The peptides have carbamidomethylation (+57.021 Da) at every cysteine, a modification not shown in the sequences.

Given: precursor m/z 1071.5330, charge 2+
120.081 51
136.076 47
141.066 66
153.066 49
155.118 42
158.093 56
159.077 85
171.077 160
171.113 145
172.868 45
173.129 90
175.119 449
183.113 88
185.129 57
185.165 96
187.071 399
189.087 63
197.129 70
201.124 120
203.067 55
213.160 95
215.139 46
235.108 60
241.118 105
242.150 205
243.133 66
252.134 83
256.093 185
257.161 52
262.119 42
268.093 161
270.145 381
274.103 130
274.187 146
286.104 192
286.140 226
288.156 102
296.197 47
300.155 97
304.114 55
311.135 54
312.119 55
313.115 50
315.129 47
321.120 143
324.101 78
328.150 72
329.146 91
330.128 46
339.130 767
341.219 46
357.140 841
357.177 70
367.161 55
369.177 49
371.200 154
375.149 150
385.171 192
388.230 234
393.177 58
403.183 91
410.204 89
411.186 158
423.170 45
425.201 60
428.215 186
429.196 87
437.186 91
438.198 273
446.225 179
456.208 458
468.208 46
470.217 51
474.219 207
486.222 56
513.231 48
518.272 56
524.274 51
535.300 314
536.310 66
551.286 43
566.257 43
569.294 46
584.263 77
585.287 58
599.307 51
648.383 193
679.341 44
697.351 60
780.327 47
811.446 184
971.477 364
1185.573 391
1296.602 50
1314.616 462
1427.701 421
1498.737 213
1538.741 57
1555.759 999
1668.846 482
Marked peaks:
1555.759,y13+
357.140,b4-H2O+
1668.846,y14+
1314.616,y10+
456.208,b5-H2O+
175.119,y1+
1427.701,y11+
187.071,b2+
1185.573,y9+
270.145,internal-STV-H2O
971.477,y7+
535.300,y4+
388.230,y3+
1498.737,y12+
474.219,b5+
242.150,internal-IGA
648.383,y5+
286.104,internal-DST-H2O
256.093,b3-H2O+
811.446,y6+
446.225,a5+
171.077,internal-ST-H2O
371.200,y3-NH3+
375.149,b4+
274.187,y2+
171.113,internal-IG
274.103,b3+
201.124,internal-TV
288.156,internal-STV
185.165,internal-VI-CO
213.160,internal-VI
437.186,internal-CYL
403.183,internal-DSTV
173.129,internal-TV-CO
183.113,internal-TV-H2O
429.196,internal-ALED
159.077,a2+
324.101,internal-CY
243.133,internal-LE
189.087,internal-ST
697.351,b8-H2O+
185.129,internal-AL
1538.741,y13-NH3+
158.093,y1-NH3+
518.272,y4-NH3+
203.067,internal-DS
304.114,internal-DST
257.161,y2-NH3+
120.081,imm. F
1296.602,y10-H2O+
136.076,imm. Y
341.219,internal-VIGA
569.294,b6-H2O+
215.139,internal-LE-CO
423.170,internal-VCY
262.119,internal-FN
Plausible peptides:
1. ADSTVIGALEDVCYLFNVR (99%)
Formula: C94H148N24O31S | Mass error: +2.4 ppm | Cleavages seen: 16 of 18 | Source protein: Peptidase, M24 family protein (TDE_1482, Q73MM6) | Position in protein: 184-202 | Protein's organism: Treponema denticola | Observed mass: 2141.051 Da

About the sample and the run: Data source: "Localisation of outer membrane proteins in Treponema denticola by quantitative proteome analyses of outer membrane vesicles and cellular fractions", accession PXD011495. In terms of species, the sample is from Treponema denticola ATCC 35405. Experimental condition: strain: ATCC 35405. Proteins were cut into peptides with trypsin. Measured on Q Exactive (HCD).